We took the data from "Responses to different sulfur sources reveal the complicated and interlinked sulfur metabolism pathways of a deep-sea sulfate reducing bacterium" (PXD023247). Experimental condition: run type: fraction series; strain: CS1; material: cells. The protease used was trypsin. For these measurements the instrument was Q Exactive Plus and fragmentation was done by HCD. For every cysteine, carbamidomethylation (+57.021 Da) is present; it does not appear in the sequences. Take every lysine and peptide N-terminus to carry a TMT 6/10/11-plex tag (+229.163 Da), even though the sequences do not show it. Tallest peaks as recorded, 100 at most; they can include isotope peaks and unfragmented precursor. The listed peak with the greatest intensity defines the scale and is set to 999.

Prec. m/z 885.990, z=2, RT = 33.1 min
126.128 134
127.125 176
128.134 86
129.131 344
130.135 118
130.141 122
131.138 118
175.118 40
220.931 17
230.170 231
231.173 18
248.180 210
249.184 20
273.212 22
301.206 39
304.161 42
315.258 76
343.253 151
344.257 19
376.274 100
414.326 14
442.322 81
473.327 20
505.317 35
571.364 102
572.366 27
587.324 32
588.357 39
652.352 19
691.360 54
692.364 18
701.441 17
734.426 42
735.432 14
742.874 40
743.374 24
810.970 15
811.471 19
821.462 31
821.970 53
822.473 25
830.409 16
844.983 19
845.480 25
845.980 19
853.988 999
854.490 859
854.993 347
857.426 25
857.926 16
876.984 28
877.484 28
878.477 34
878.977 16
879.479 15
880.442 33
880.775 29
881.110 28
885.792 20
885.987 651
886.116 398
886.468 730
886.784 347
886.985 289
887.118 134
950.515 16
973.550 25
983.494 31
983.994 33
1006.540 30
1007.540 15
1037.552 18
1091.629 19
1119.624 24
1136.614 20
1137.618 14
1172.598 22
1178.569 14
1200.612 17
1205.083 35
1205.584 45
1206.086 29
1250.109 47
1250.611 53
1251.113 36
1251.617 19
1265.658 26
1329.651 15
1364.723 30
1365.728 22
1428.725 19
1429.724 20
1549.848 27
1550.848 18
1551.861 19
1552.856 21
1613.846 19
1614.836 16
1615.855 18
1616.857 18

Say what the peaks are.
126.128 reporter
127.125 reporter
128.134 reporter
129.131 reporter
130.135 reporter
130.141 reporter
131.138 reporter
230.170 whole tag
231.173 whole tag iso1
315.258 a1
343.253 b1
344.257 b1 iso1
376.274 y1
414.326 a2
442.322 b2
505.317 y2
571.364 b3
572.366 b3 iso1
588.357 y3-64
652.352 y3
701.441 y4-64
734.426 b4
735.432 b4 iso1
821.462 b5
822.473 b5 iso1
853.988 prec-64^2
854.490 prec-64^2 iso1
854.993 prec-64^2 iso2
876.984 prec-18^2
877.484 prec-18^2 iso1
878.477 b6
879.479 b6 iso1
885.987 prec^2
950.515 y6
973.550 y7-64
1006.540 b7
1007.540 b7 iso1
1037.552 y7
1091.629 a8
1119.624 b8
1136.614 y8-64
1137.618 y8-64 iso1
1200.612 y8
1265.658 y9-64
1329.651 y9
1364.723 y10-64
1365.728 y10-64 iso1
1428.725 y10
1429.724 y10 iso1

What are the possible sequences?
#1 IVEYSGQIM(ox)EK	confident

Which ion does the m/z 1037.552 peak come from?
Peak m/z 1037.552 -> y7: the last 7 residues (SGQIMEK), charge 1+.

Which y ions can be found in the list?
y1, y2, y3, y6, y7, y8, y9 and y10.